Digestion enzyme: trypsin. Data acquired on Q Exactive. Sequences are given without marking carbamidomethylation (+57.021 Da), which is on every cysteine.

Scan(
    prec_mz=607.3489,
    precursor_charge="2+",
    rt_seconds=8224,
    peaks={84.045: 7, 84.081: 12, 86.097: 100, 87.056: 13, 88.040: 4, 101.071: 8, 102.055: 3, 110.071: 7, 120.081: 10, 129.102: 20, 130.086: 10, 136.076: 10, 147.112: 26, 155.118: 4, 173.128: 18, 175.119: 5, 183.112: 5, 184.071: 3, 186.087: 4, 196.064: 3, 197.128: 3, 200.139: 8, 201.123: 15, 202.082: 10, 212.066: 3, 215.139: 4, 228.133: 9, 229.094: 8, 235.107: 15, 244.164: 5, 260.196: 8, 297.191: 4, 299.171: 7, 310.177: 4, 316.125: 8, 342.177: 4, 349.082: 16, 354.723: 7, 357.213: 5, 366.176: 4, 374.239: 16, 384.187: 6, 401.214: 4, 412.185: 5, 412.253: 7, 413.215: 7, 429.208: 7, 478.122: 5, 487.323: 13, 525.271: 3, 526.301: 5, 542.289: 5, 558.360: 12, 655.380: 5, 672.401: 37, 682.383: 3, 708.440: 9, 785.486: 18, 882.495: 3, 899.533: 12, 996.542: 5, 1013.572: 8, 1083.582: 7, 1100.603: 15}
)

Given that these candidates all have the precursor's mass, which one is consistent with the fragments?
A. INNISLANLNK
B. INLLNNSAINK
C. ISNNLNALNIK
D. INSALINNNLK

The answer is C, ISNNLNALNIK. Totals of matched b and y ions: 8 for A, 5 for B, 13 for C and 6 for D.

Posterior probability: 99%
Fragment ions:
* 86.097 = imm. L/I
* 672.401 = y6
* 147.112 = y1
* 129.102 = y1-H2O
* 785.486 = y7
* 173.128 = a2
* 374.239 = y3
* 201.123 = b2
* 1100.603 = y10
* 87.056 = imm. N
* 487.323 = y4
* 558.360 = y5
* 84.081 = imm. K-NH3
* 899.533 = y8
* 130.086 = y1-NH3
* 202.082 = internal SN
* 228.133 = internal NL
* 260.196 = y2
* 1013.572 = y9
* 200.139 = internal NL-CO
* 229.094 = internal NN
* 316.125 = internal SNN
* 412.253 = internal LNAL
* 429.208 = b4
* 413.215 = internal NLNA
* 299.171 = internal LNA
* 1083.582 = y10-NH3
* 412.185 = b4-NH3
* 655.380 = y6-NH3
* 183.112 = b2-H2O
* 542.289 = b5
* 996.542 = y9-NH3
* 357.213 = y3-NH3
* 186.087 = internal NA
* 401.214 = a4
* 342.177 = internal NNL
* 525.271 = b5-NH3
* 184.071 = internal SN-H2O
* 882.495 = y8-NH3